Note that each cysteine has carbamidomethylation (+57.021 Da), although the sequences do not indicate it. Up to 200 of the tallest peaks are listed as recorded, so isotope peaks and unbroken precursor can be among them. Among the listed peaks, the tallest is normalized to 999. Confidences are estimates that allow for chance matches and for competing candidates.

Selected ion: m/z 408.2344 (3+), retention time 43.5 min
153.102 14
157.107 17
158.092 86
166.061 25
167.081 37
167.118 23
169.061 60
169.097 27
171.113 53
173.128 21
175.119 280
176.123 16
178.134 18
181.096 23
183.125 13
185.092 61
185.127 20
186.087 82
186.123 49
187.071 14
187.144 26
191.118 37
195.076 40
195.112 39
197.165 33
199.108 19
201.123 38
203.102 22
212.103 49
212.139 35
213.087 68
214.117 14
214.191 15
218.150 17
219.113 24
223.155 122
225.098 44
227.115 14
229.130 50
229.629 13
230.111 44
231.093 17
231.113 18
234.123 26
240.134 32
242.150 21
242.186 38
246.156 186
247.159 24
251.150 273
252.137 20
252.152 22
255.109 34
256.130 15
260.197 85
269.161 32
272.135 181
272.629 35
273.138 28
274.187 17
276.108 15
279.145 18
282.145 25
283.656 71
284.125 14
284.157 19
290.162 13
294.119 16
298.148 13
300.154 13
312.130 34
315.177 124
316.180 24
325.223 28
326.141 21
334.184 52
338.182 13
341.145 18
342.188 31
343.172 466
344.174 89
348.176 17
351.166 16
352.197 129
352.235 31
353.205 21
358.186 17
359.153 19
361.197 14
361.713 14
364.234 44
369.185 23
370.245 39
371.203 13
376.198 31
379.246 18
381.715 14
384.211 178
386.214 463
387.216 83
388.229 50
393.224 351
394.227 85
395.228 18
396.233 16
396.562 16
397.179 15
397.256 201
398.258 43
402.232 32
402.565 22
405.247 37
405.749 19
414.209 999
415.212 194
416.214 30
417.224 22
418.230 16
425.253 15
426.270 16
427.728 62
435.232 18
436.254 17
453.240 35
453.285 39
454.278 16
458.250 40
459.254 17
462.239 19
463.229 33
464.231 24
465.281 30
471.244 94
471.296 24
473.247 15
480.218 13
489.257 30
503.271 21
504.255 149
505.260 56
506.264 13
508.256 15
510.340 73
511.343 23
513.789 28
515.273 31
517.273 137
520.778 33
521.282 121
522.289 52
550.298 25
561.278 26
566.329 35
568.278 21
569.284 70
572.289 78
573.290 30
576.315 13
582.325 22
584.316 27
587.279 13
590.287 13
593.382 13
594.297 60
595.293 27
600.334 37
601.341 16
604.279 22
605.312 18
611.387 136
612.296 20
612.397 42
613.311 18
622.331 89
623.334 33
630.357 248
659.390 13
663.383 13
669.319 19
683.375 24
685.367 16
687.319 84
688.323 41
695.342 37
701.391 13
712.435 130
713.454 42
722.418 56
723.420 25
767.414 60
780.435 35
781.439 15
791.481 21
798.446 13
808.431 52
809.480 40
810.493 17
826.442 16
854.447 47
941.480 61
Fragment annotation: 240.134 internal-AAP, 255.109 b(2)-NH3, 260.197 y(2), 272.135 b(2), 273.138 b(2) isotope, 282.145 internal-PTT-H2O, 298.148 b(6)-NH3^2+, 300.154 internal-PTT, 315.177 a(3), 316.180 a(3) isotope, 343.172 b(3), 344.174 b(3) isotope, 348.176 b(7)-H2O^2+, 352.197 internal-TIH, 364.234 internal-IHL, 379.246 y(3)-H2O, 386.214 a(4), 387.216 a(4) isotope, 397.179 b(4)-NH3, 397.256 y(3), 398.258 y(3) isotope, 402.232 parent-H2O^3+, 402.565 parent-H2O^3+ isotope, 405.247 y(7)^2+, 405.749 y(7)^2+ isotope, 414.209 b(4), 415.212 b(4) isotope, 416.214 b(4) 2nd isotope, 465.281 internal-TIHL, 473.247 b(9)-H2O^2+, 510.340 y(4), 511.343 y(4) isotope, 550.298 internal-PTTIH, 593.382 y(5)-H2O, 594.297 b(6)-H2O, 611.387 y(5), 663.383 internal-PTTIHL, 695.342 b(7)-H2O, 712.435 y(6), 791.481 y(7)-H2O, 798.446 a(8), 808.431 b(8)-H2O, 809.480 y(7), 826.442 b(8)
Top hit: RDAAPTTIHLK (0.99)
Formula: C53H91N17O16; Bond coverage: 8 of 10; Protein: Aminopeptidase N (pepN, Q5LPK7); Protein's organism: Ruegeria pomeroyi
Probable second peptide in the scan: KIQTETQFAR (3+, m/z 407.89): 175.119 y(1), 242.186 b(2), 246.156 y(2), 370.245 b(3), 393.224 y(3), 521.282 y(4), 600.334 b(5), 622.331 y(5)

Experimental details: The study's record names Alteromonas macleodii and Ruegeria pomeroyi DSS-3. Sample conditions: strain: DSS-3; material: cells; medium: acetate. Protein digestion was performed with trypsin. Instrument: Orbitrap Fusion.